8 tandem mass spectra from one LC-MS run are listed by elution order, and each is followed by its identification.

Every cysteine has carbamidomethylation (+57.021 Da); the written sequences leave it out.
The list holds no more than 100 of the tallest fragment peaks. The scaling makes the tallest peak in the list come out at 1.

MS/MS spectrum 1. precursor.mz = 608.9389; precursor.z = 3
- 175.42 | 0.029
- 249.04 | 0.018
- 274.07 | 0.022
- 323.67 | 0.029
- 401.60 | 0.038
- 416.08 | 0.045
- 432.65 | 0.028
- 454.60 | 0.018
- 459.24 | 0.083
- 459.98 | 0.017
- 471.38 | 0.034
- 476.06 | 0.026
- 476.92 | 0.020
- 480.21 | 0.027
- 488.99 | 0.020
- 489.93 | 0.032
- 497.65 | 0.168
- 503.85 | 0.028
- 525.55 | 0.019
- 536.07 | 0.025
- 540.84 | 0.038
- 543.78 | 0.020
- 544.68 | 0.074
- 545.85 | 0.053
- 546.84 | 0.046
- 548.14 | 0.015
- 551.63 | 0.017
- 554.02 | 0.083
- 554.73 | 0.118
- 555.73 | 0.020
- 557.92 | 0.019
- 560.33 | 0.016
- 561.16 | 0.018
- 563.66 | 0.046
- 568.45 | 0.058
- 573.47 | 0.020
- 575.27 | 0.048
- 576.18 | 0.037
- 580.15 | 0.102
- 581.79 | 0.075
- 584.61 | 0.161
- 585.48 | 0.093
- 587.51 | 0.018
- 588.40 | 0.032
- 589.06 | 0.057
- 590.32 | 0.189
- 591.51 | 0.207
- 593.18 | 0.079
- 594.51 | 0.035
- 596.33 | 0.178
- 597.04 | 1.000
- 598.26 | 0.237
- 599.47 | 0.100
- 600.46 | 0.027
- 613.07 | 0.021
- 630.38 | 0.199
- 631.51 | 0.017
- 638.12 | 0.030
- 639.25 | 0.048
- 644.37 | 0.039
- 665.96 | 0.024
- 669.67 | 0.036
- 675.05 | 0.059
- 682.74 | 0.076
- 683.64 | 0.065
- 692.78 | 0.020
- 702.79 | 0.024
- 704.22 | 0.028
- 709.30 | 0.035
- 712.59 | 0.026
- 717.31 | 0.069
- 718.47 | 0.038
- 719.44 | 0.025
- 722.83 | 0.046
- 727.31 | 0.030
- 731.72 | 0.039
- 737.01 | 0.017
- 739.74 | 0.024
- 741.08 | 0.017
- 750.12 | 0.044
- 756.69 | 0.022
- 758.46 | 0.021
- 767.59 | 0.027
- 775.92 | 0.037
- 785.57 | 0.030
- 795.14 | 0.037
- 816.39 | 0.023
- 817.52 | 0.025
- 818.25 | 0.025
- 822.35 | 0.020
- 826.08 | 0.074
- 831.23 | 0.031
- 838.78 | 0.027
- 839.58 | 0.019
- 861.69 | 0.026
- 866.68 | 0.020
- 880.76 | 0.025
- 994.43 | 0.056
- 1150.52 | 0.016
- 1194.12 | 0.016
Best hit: KAEM[+15.9949]QDM[+15.9949]QNSGNGQVR (firm)
Monoisotopic mass: 1823.7890 Da
Backbone bonds with an ion: 7 of 15
Neutral mass: 1823.795 Da
Residues whose order the peaks leave open: K1-D6, G11-N12, G13-Q14, V15-R16
Ions assigned: {"y2+": 274.07, "y4+": 459.24, "y9++": 480.21, "b8++": 497.65, "y10++": 554.02, "b9++": 554.73, "y6+": 630.38, "y6+ 13C": 631.51, "y7+": 717.31, "y7+ 13C": 718.47, "b8+": 994.43}

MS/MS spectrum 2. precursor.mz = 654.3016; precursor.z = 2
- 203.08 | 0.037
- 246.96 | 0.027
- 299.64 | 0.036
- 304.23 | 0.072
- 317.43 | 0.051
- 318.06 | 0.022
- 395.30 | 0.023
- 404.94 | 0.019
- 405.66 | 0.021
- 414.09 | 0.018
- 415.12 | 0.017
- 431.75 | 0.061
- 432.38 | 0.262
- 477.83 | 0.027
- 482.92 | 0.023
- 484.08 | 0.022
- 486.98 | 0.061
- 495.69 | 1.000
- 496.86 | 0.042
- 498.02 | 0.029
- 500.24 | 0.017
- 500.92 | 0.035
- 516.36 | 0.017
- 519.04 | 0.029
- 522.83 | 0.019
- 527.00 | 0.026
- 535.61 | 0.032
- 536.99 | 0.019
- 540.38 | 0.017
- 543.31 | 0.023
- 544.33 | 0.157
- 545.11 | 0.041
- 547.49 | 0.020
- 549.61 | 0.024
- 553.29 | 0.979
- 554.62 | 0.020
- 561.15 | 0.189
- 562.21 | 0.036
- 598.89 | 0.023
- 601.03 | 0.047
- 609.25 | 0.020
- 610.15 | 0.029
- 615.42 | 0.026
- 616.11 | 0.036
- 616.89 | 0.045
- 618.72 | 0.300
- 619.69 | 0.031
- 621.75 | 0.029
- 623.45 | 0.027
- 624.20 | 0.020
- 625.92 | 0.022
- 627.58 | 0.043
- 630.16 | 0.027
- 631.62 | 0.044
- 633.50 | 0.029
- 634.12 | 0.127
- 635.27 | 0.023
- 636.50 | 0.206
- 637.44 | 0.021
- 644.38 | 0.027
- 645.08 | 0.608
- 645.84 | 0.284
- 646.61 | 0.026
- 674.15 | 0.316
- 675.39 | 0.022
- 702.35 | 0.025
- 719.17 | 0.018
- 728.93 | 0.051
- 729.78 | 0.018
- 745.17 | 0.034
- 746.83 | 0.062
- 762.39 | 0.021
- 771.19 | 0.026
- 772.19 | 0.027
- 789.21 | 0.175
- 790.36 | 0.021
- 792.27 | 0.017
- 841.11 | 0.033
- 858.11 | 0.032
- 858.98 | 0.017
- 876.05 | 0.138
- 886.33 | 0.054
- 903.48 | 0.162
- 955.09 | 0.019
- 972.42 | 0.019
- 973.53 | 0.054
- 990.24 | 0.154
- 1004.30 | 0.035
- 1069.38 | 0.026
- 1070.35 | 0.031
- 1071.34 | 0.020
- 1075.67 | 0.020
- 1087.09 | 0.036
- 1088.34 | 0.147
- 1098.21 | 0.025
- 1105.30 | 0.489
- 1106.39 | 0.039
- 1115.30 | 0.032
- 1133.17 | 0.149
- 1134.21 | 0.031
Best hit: AMDSNDLEKER (firm)
Monoisotopic mass: 1306.5823 Da
Backbone bonds with an ion: 10 of 10
Neutral mass: 1306.589 Da
Residues whose order the peaks leave open: none
Ions assigned: {"b3+": 318.06, "y8++": 495.69, "b5-H2O+": 500.92, "b5+": 519.04, "y9-H2O++ or y4-NH3+": 544.33, "y9++": 553.29, "y4+": 561.15, "y4+ 13C": 562.21, "b6-H2O+": 616.11, "y10++": 618.72, "b6+": 634.12, "b6+ 13C": 635.27, "precursor-H2O++": 645.08, "y5+": 674.15, "y6-H2O+": 771.19, "y6-NH3+": 772.19, "y6+": 789.21, "y6+ 13C": 790.36, "b8-H2O+": 858.11, "b8-H2O+ 13C": 858.98, "b8+": 876.05, "y7-NH3+": 886.33, "y7+": 903.48, "y8+": 990.24, "b9+": 1004.30, "y9-NH3+": 1088.34, "y9+": 1105.30, "y9+ 13C": 1106.39, "b10-H2O+": 1115.30, "b10+": 1133.17, "b10+ 13C": 1134.21}

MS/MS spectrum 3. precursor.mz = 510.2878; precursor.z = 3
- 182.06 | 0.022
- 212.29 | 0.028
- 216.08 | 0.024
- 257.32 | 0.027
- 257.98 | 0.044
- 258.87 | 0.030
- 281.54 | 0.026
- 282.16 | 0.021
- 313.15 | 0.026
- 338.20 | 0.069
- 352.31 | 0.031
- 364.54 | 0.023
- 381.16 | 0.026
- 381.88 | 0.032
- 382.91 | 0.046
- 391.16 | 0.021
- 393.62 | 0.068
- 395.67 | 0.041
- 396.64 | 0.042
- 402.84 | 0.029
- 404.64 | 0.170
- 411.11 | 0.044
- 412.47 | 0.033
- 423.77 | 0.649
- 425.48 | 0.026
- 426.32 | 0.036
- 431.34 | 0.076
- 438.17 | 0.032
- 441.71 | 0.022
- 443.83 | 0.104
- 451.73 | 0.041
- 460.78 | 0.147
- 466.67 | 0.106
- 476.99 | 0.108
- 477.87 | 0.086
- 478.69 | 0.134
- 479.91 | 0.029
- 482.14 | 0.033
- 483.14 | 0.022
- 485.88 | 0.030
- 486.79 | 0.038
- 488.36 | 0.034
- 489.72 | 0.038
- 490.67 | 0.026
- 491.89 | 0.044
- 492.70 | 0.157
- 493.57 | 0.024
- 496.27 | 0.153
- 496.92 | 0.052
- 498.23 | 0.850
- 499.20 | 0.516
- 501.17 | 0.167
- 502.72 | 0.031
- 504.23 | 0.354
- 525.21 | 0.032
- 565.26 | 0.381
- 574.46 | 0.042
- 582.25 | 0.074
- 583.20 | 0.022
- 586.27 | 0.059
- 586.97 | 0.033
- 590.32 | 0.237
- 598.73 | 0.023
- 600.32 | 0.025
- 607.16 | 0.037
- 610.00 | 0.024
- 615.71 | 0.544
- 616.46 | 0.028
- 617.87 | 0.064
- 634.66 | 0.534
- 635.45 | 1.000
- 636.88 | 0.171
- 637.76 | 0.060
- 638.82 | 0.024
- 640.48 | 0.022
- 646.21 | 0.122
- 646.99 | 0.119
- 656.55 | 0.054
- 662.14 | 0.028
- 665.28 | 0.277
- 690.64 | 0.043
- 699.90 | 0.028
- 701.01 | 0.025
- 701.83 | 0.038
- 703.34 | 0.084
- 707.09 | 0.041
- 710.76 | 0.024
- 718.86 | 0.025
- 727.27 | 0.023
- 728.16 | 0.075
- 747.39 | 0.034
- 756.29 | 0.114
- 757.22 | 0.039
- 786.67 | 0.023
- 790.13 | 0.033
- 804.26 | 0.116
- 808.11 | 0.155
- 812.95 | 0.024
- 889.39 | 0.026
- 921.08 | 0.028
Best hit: QAVTNPNTISSIKR (firm)
Monoisotopic mass: 1527.8369 Da
Backbone bonds with an ion: 6 of 13
Neutral mass: 1527.842 Da
Residues whose order the peaks leave open: Q1-A2, N5-N7, S10-R14
Ions assigned: {"b8-H2O++": 404.64, "b5-H2O+": 496.27, "precursor-H2O+++": 504.23, "y10++": 565.26, "y5+": 590.32, "y11++": 615.71, "y12++": 665.28, "y6+": 703.34, "y7+": 804.26}

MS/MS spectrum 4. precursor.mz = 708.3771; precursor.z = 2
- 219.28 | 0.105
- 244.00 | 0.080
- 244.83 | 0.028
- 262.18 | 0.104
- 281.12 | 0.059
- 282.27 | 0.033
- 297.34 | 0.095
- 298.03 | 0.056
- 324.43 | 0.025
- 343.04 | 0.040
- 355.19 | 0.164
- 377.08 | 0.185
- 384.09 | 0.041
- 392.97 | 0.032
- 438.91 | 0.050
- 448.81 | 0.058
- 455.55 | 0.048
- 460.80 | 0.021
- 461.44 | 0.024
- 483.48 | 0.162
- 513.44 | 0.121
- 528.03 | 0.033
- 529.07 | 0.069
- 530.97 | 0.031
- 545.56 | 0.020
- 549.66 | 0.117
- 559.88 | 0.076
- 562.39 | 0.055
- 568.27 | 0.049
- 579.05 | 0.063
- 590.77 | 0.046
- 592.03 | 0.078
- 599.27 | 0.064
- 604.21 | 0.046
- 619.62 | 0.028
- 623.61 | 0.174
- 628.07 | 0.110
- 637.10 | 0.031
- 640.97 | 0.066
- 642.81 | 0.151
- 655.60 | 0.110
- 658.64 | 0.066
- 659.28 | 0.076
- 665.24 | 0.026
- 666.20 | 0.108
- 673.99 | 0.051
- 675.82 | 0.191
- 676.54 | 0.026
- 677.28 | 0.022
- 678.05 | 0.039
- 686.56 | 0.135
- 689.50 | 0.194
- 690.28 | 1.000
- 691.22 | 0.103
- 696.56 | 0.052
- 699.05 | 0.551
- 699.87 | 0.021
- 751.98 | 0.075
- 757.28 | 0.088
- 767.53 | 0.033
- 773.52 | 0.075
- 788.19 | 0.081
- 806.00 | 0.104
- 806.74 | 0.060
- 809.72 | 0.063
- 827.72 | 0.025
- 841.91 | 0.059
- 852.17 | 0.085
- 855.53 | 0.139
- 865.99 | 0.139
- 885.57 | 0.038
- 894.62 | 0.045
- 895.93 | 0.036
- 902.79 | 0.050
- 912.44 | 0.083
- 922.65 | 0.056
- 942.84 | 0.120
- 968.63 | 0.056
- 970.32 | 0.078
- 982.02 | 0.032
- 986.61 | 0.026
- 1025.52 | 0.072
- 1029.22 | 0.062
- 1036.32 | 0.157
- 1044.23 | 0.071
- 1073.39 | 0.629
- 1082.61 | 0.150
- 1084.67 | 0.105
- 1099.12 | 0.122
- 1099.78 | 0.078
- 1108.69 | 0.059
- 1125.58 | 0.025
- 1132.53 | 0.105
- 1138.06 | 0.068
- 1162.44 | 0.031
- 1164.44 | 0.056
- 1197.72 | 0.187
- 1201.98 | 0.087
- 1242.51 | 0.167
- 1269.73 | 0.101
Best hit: GDAVSTQEPITVAK (firm)
Monoisotopic mass: 1414.7304 Da
Backbone bonds with an ion: 5 of 13
Neutral mass: 1414.740 Da
Residues whose order the peaks leave open: G1-A3, S5-Q7, P9-T11, V12-K14
Ions assigned: {"b3+": 244.00, "b4+": 343.04, "y6+": 628.07, "b7-H2O+": 640.97, "precursor-H2O++": 699.05, "y7+": 757.28, "b8+": 788.19, "y10+": 1073.39, "b11+": 1099.12}

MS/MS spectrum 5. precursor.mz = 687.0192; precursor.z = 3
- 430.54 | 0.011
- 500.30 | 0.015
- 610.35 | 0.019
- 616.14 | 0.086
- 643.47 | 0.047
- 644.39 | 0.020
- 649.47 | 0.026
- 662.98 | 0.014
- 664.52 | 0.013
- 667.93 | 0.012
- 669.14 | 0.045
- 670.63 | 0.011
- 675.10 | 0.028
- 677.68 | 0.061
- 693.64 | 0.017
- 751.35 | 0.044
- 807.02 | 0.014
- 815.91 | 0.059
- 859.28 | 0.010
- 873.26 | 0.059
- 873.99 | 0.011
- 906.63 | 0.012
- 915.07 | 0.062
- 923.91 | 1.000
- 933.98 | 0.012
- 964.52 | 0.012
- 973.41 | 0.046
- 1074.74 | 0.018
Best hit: IVTDEDVENNLKEKQER (good)
Monoisotopic mass: 2058.0229 Da
Backbone bonds with an ion: 4 of 16
Neutral mass: 2058.036 Da
Residues whose order the peaks leave open: T3-D4, D6-R17
Ions assigned: {"y15+++": 616.14, "y16+++": 649.47, "y12++": 751.35, "y13++": 815.91, "y15-H2O++": 915.07, "y15++": 923.91, "y16++": 973.41}

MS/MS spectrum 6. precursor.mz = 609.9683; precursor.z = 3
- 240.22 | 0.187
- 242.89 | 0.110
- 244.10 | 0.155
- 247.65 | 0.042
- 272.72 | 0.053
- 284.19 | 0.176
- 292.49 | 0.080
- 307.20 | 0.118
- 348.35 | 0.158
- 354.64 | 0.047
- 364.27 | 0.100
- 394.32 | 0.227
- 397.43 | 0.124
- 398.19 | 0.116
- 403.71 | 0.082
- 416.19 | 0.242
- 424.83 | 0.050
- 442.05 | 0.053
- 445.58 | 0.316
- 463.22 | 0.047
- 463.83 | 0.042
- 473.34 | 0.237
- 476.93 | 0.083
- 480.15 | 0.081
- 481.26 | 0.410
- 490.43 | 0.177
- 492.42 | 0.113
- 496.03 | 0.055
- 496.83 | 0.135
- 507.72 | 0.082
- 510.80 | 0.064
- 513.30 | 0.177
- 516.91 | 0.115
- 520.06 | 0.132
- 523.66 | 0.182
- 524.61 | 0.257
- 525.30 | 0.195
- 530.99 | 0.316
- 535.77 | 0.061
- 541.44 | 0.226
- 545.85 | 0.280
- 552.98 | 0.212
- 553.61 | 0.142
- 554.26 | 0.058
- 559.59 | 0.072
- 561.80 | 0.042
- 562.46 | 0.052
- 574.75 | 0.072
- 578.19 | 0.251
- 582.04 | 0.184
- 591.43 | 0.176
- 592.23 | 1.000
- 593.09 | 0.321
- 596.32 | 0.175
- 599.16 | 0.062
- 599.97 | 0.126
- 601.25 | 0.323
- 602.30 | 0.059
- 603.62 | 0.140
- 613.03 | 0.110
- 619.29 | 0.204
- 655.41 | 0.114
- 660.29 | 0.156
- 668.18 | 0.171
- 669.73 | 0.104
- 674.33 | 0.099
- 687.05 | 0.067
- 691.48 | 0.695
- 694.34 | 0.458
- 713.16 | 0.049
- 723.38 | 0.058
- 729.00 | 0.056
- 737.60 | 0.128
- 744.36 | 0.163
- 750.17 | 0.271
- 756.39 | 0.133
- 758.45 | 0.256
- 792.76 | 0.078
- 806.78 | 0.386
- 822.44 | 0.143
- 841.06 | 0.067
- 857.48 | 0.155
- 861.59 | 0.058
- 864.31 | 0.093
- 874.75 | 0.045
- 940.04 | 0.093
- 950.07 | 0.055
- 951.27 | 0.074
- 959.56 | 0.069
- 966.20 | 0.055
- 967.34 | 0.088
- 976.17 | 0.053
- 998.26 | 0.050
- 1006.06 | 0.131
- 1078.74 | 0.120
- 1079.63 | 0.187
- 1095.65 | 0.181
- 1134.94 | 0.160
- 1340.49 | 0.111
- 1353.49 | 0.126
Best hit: SETEYNKLLMESGAQK (firm)
Monoisotopic mass: 1826.8720 Da
Backbone bonds with an ion: 6 of 15
Neutral mass: 1826.883 Da
Residues whose order the peaks leave open: S1-E2, T3-E4, Y5-N6, K7-L9, S12-K16
Ions assigned: {"y5+": 490.43, "b9-H2O++": 530.99, "y10++": 552.98, "b5-H2O+": 592.23, "b5-H2O+ 13C": 593.09, "b10-H2O++": 596.32, "y6+": 619.29, "b11++": 669.73, "y12++": 691.48, "y7+": 750.17, "y14++": 806.78, "y9-NH3+": 959.56}

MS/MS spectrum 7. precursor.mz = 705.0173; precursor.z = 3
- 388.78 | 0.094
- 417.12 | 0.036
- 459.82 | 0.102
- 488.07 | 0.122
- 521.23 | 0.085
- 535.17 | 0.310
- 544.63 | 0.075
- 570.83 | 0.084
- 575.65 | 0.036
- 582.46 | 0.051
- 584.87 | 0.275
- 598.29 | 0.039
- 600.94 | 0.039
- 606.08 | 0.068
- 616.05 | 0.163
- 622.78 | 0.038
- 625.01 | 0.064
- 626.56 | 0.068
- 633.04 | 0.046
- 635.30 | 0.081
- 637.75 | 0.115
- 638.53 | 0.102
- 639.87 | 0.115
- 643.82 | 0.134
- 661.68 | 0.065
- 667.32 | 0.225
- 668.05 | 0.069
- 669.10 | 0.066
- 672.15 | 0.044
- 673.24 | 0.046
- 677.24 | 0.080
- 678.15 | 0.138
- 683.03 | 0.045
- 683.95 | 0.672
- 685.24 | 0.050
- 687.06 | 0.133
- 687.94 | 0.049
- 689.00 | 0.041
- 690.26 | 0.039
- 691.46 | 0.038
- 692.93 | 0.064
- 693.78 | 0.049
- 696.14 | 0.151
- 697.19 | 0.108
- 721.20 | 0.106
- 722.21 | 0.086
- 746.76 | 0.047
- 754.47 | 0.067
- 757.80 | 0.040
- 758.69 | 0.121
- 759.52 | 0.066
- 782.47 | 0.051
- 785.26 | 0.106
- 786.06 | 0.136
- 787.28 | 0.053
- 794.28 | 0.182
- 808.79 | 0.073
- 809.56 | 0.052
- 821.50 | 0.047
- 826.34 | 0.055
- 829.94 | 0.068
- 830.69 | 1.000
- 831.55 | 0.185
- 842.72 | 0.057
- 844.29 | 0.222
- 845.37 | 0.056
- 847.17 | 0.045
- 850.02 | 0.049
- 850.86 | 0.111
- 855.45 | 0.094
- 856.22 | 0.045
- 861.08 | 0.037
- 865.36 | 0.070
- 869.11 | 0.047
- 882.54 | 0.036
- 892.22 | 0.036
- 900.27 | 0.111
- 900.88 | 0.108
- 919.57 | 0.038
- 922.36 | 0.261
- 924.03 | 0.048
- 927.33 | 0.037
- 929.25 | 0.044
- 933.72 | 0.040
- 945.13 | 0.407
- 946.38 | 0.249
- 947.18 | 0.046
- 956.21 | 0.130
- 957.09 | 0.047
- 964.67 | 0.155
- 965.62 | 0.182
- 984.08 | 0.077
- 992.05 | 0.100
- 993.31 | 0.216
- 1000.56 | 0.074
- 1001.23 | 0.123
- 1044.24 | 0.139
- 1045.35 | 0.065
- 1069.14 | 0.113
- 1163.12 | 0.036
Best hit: IAETEKYPHVTFFM[+15.9949]NGGR (firm)
Monoisotopic mass: 2112.0099 Da
Backbone bonds with an ion: 9 of 17
Neutral mass: 2112.030 Da
Residues whose order the peaks leave open: T4-E5, P8-H9, F12-R18
Ions assigned: {"b9++": 535.17, "b10++": 584.87, "b11++": 635.30, "y11++": 639.87, "y17+++": 667.32, "b6+": 672.15, "y12++": 721.20, "y13++": 785.26, "y7+": 844.29, "y7+ 13C": 845.37, "y15++": 900.27, "y8+": 945.13, "y16++": 964.67, "y9+": 1044.24, "y9+ 13C": 1045.35}

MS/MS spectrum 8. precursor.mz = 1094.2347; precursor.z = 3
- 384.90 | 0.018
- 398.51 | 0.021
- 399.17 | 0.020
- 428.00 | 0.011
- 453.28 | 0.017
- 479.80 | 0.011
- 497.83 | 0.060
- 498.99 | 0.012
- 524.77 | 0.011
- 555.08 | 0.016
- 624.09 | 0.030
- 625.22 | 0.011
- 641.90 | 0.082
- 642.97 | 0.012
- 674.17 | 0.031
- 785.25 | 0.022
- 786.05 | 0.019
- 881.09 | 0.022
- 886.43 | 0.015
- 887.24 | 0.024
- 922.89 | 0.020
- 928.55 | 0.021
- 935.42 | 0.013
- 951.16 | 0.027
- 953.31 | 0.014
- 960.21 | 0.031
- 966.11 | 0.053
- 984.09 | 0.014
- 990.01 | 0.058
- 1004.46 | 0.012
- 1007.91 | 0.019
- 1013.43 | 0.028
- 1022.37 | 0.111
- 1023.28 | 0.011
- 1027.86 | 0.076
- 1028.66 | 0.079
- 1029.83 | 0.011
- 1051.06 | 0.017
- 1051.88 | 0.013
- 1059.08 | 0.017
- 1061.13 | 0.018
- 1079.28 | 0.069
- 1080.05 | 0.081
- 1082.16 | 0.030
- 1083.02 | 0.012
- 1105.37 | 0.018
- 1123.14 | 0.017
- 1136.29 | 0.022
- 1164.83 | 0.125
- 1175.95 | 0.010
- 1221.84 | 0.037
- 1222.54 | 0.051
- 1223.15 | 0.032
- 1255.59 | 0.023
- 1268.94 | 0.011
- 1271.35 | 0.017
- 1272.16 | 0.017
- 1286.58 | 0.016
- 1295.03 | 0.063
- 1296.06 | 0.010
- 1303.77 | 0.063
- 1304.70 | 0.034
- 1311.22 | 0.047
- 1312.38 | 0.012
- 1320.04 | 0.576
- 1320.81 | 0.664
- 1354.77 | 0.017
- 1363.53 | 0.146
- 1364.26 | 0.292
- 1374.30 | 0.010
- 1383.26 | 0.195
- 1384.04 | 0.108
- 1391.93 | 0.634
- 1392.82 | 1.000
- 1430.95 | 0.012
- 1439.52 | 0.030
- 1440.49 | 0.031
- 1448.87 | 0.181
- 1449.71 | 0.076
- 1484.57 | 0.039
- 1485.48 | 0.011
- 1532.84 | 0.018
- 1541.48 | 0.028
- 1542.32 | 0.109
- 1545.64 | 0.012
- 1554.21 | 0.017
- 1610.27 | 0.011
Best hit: VVDALGSPVDGLGSIETTGTRPVENAAPGVMDR (firm)
Monoisotopic mass: 3279.6405 Da
Backbone bonds with an ion: 10 of 32
Neutral mass: 3279.682 Da
Residues whose order the peaks leave open: V1-D3, P8-D10, L12-I15, E16-R21, P22-A27, P28-R33
Ions assigned: {"y6+": 674.17, "y28+++": 928.55, "y18++": 951.16, "y30+++": 990.01, "b21++": 1013.43, "y31-H2O+++": 1022.37, "y22++": 1136.29, "y23++": 1164.83, "y12+": 1255.59, "y26-H2O++": 1311.22, "y26++": 1320.04, "y27++": 1363.53, "y28-H2O++": 1383.26, "y28++": 1391.93, "y29++": 1448.87, "y30++": 1484.57}

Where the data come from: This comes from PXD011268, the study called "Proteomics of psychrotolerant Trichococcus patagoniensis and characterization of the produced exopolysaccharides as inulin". The sample was prepared from Trichococcus patagoniensis. Recorded for this sample: strain: DSM 18806T; material: cells; treatment: growth at 0 °C; extract: French press lysate, in-gel tryptic digest; fraction: gel slice b. The digestion used trypsin. Peptides were fragmented with CID and the spectra were recorded on LTQ Orbitrap. Fragments were measured at unit resolution, so match them within 0.5 m/z.